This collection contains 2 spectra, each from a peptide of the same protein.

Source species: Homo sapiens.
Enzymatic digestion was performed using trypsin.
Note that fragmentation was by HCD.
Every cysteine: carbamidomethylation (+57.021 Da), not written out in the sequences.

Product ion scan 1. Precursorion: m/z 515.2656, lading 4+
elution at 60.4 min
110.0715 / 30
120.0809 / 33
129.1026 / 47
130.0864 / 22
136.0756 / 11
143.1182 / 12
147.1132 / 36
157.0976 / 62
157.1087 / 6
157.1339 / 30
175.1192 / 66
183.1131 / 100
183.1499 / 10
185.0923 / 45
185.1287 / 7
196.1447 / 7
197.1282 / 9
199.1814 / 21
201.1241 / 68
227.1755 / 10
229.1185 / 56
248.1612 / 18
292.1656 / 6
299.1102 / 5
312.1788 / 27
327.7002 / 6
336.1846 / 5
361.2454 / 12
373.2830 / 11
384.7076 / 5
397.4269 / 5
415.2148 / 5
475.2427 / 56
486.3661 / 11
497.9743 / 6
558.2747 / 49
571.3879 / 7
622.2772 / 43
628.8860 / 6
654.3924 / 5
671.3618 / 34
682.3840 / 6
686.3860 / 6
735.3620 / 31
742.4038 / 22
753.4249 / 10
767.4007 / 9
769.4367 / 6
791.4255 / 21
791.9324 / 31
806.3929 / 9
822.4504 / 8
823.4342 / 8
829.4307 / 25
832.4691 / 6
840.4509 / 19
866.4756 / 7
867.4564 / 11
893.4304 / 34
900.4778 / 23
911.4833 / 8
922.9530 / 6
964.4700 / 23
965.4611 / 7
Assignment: LDPSPLRDTVASALM[Oxidation]YHR
Posterior probability: 99%
Other possibilities: none in contention
Annotated peaks: y1 at 175.1192, y2 at 312.1788, y3 at 475.2427, y4 at 622.2772, y5 at 735.3620, y6 at 806.3929, y7 at 893.4304, y8 at 964.4700, y14++ at 823.4342, b2 at 229.1185, y1-H2O at 157.1087, y5-CH4SO at 671.3618, y6-CH4SO at 742.4038, y7-CH4SO at 829.4307, y14-CH4SO++ at 791.4255, a2 at 201.1241, imm(H) at 110.0715, imm(Y) at 136.0756, y14-CH4SO++ isotope at 791.9324

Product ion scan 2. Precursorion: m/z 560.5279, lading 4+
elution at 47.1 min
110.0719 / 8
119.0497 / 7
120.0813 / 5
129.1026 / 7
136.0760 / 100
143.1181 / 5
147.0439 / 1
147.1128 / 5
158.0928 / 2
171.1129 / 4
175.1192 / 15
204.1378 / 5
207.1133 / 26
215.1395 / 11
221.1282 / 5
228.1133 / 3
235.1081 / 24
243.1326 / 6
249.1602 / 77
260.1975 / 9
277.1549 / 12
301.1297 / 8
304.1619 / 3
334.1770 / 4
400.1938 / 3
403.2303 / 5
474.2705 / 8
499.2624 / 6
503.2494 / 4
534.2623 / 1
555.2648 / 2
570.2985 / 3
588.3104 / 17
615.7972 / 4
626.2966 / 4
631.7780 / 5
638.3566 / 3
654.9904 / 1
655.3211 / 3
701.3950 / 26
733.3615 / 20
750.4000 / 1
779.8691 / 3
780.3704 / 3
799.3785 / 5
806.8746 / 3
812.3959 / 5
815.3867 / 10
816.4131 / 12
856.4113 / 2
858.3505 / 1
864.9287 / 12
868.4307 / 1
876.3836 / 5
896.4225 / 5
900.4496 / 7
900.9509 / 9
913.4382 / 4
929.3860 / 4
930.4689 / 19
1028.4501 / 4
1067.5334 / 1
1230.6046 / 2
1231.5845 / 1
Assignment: YIYAVAGRDYHNDLNAVER
Posterior probability: 99%
Other possibilities: none in contention
Annotated peaks: y1 at 175.1192, y2 at 304.1619, y3 at 403.2303, y4 at 474.2705, y5 at 588.3104, y6 at 701.3950, y7 at 816.4131, y8 at 930.4689, y9 at 1067.5334, y9++ at 534.2623, y10 at 1230.6046, y10++ at 615.7972, y13++ at 779.8691, y14++ at 815.3867, y15++ at 864.9287, y16++ at 900.4496, y17+++ at 654.9904, b2 at 277.1549, b11++ at 655.3211, y1-NH3 at 158.0928, y5-H2O at 570.2985, y7-NH3 at 799.3785, y7-NH3++ at 400.1938, y8-NH3 at 913.4382, y14-NH3++ at 806.8746, y15-NH3++ at 856.4113, a2 at 249.1602, internal-AV-CO at 143.1181, internal-AV at 171.1129, internal-YA-CO at 207.1133, internal-YA at 235.1081, internal-YH at 301.1297, internal-YAV at 334.1770, imm(H) at 110.0719, imm(Y) at 136.0760, y13++ isotope at 780.3704, y16++ isotope at 900.9509

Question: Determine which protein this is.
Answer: Kelch-like protein 22 (KLHL22, Q53GT1).

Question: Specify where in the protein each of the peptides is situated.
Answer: LDPSPLRDTVASALMYHR (261-278), YIYAVAGRDYHNDLNAVER (400-418).

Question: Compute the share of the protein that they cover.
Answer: Covered residues: 37/634 (6%).